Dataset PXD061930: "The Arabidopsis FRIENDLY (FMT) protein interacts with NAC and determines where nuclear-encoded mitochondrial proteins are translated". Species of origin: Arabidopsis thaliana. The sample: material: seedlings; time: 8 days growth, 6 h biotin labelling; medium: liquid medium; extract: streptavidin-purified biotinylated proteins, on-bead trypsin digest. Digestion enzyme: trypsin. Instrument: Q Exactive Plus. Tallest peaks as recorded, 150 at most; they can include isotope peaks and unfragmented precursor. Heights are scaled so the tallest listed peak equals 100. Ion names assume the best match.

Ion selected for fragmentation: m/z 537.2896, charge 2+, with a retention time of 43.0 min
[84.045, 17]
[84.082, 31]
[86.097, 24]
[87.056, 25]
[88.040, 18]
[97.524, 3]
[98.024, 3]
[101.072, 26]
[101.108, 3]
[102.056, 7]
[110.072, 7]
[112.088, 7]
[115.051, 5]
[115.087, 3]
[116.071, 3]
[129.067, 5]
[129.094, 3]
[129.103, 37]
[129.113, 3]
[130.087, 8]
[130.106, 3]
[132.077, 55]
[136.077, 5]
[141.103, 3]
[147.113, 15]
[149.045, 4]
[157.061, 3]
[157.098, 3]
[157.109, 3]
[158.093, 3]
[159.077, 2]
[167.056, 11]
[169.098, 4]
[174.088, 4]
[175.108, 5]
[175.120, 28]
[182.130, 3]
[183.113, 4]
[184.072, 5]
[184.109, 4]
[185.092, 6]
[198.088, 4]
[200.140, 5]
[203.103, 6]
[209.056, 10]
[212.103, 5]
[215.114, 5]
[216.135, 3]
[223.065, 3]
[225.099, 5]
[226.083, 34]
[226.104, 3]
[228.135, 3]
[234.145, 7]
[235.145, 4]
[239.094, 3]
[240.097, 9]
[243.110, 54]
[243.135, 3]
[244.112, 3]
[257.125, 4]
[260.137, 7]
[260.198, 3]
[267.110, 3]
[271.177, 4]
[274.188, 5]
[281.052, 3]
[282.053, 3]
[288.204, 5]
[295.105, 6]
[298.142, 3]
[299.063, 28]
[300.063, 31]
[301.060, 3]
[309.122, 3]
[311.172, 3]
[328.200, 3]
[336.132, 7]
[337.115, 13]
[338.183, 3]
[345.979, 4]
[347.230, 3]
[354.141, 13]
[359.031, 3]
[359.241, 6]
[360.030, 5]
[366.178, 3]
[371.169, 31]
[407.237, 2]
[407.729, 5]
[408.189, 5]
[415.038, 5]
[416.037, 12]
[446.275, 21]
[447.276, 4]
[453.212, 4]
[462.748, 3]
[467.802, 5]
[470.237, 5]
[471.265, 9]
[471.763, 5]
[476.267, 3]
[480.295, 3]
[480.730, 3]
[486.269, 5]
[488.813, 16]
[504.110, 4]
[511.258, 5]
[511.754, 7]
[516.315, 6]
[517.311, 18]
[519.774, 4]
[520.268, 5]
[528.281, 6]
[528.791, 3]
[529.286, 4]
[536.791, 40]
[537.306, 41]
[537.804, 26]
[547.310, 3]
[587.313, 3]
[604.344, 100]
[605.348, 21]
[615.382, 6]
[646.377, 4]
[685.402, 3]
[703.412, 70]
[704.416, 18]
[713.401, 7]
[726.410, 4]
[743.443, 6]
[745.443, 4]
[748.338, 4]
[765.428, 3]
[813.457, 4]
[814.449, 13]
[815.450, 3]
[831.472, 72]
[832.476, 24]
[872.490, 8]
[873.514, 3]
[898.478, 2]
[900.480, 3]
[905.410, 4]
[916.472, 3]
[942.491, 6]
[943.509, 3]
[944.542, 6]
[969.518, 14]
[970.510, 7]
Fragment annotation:
175.120 y1 +R
288.204 y2 +L
359.241 y3 +A
446.275 y4 +S
517.311 y5 +A
604.344 y6 +S
703.412 y7 +V
831.472 y8 +Q
243.110 b2 +NQ
371.169 b3 +Q
470.237 b4 +V
157.109 y1-H2O
158.093 y1-NH3
271.177 y2-NH3
587.313 y6-NH3
685.402 y7-H2O
813.457 y8-H2O
814.449 y8-NH3
407.237 y8-H2O²⁺
407.729 y8-NH3²⁺
471.265 y9-H2O²⁺
225.099 b2-H2O
226.083 b2-NH3
354.141 b3-NH3
453.212 b4-NH3
87.056 a1
215.114 a2
528.281 parent-H2O²⁺
159.077 internal SA
200.140 internal QV-CO
228.135 internal QV
257.125 internal QQ
84.045 Q-NH3 immonium
86.097 L/I immonium
101.072 Q immonium
112.088 R-NH3 immonium
129.113 R immonium
244.112 b2+i
447.276 y4+i
471.763 y9-H2O²⁺+i
605.348 y6+i
704.416 y7+i
815.450 y8-NH3+i
832.476 y8+i
Ranked matches:
1. NQQVSASALR (high)
PTMs: none | Intensity explained: 48% | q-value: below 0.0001 | Precursor neutral mass: 1072.565 Da